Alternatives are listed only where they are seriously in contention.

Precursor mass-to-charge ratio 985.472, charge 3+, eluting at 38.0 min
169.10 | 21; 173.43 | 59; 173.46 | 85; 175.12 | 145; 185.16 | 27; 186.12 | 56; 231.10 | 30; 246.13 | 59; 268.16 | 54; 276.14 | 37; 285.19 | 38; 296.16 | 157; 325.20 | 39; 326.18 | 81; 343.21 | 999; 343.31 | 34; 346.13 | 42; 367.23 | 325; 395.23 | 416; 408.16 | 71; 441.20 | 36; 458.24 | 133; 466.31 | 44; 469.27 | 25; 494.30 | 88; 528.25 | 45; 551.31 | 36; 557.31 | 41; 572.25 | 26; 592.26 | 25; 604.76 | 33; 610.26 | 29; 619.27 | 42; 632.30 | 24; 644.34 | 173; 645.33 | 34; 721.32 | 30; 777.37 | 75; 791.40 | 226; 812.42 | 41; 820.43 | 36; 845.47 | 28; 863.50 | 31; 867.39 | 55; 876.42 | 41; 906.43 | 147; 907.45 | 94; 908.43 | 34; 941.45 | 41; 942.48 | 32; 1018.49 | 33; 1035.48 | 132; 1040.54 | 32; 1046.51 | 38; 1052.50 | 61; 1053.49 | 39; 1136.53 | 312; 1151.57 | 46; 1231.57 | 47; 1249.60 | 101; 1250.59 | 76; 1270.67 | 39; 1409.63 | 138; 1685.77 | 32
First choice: [Gln->pyro-Glu]-QALVVGKPSPYM[Oxidation]FQC[Carbamidomethyl]ITEDFSVDPAR
Assignment confidence: 0.99
Calculated monoisotopic mass: 2953.3990 Da
Matched intensity: 70%
Backbone bonds with an ion: 15 of 25
Precursor neutral mass: 2953.394 Da
Order not shown by the fragments: Q1-L3, G6-S9, P10-Q14, P24-A25
Peak identities: 343.21 = y3 | 395.23 = b4 | 367.23 = a4 | 1136.53 = y10 | 791.40 = y7 | 644.34 = y6 | 296.16 = b3 | 906.43 = y8 | 175.12 = y1 | 1409.63 = y12 | 458.24 = y4 | 1035.48 = y9 | 1249.60 = y11 | 494.30 = b5 | 326.18 = y3-17 | 408.16 = internal PYM[Oxidation] | 186.12 = internal GK | 268.16 = a3 | 557.31 = y5 | 325.20 = y3-18 | 285.19 = internal VGK | 863.50 = b9 | 231.10 = internal TE | 169.10 = internal PA

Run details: The material is from Mus musculus. The sample: material: cerebral cortex; treatment: naive (no nerve injury); fraction: 5. The protein sample was treated with trypsin for digestion. Fragmentation by HCD; spectra measured on Orbitrap Fusion.